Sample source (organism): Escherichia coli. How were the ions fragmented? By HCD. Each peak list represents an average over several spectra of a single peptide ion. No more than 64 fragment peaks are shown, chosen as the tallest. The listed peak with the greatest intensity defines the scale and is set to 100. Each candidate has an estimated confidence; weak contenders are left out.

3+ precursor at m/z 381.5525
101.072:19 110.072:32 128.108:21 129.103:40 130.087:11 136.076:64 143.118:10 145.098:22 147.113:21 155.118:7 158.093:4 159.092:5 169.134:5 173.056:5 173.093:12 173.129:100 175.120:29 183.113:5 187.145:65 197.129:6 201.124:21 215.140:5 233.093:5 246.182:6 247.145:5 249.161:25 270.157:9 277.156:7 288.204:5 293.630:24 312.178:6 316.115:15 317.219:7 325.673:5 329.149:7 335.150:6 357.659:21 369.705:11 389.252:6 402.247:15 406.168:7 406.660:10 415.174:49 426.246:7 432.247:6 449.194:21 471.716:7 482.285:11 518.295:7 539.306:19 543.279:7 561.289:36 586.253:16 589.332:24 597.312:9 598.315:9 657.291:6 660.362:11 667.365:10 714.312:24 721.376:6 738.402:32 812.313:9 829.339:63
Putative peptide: KYIAQHNIR (prob. 99%)
Monoisotopic mass: 1141.6356 Da
Share of listed intensity explained: 24%
Explained peaks:
| m/z | ion |
|---|---|
| 175.12 | y1 |
| 288.20 | y2 |
| 402.25 | y3 |
| 539.31 | y4 |
| 270.16 | y4++ |
| 667.37 | y5 |
| 738.40 | y6 |
| 369.71 | y6++ |
| 426.25 | y7++ |
| 158.09 | y1-NH3 |
| 325.67 | y5-NH3++ |
| 721.38 | y6-NH3 |
| 101.07 | imm(Q) |
| 110.07 | imm(H) |
| 136.08 | imm(Y) |